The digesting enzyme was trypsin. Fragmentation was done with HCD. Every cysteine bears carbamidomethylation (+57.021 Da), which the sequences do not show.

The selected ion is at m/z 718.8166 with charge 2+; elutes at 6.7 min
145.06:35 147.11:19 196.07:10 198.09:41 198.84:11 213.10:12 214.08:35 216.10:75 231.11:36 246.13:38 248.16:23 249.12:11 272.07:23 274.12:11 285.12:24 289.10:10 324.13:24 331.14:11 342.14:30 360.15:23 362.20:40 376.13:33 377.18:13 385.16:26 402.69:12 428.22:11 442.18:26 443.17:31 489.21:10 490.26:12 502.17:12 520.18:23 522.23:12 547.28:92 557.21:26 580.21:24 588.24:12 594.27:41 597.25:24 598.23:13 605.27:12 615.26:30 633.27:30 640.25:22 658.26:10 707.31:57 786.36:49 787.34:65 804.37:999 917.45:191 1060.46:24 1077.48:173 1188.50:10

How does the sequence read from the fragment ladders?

The 2+ precursor at m/z 718.8166 corresponds to a neutral mass of 1435.619 Da.

y-ion ladder, read starting at the C-terminus, from H2O plus a proton (19.018):
y1 147.11: +128.09 = K
y2 248.16: +101.05 = T
y3 362.20: +114.04 = N
y4 490.26: +128.06 = Q
y5 547.28: +57.02 = G
y6 707.31: +160.03 = C(+57.02)
y7 804.37: +97.06 = P
y8 917.45: +113.08 = L/I
y9 1077.48: +160.03 = C(+57.02)
The whole peptide (MH+) lies 359.15 above the last y ion, matching a gap, not read here

b ladder (N-terminus first), start = proton (1.007):
b2 145.06: +144.05 = a gap (could be G + S, in either order)
b4 360.15: +215.09 = a gap (could be N + T, or Q + S, in either order)
b5 520.18: +160.03 = C(+57.02)
b6 633.27: +113.09 = L/I

These singly charged ions give only part of the sequence: [144.05 Da][215.09 Da]CLPCGQNTK. Leu and Ile weigh the same, so both are written L.

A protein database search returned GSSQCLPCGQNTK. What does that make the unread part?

Gap 144.05 -> GS (144.053)
Gap 215.09 -> SQ (215.091)
Its calculated mass is 1435.618 Da, and the precursor gives 1435.619.

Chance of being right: 0.99
Fragment annotation: 147.11 is y1, 248.16 is y2, 362.20 is y3, 490.26 is y4, 547.28 is y5, 707.31 is y6, 804.37 is y7, 402.69 is y7(2+), 917.45 is y8, 1077.48 is y9, 145.06 is b2, 360.15 is b4, 520.18 is b5, 633.27 is b6, 786.36 is y7-H2O, 787.34 is y7-NH3, 1060.46 is y9-NH3, 594.27 is y10-H2O(2+), 214.08 is b3-H2O, 342.14 is b4-H2O, 502.17 is b5-H2O, 615.26 is b6-H2O, 605.27 is a6, 198.09 is int SQ-H2O, 216.10 is int SQ, 246.13 is int CL-CO, 274.12 is int CL, 289.10 is int QC, 376.13 is int SQC, 443.17 is int PCGQ, 557.21 is int PCGQN, 658.26 is int PCGQNT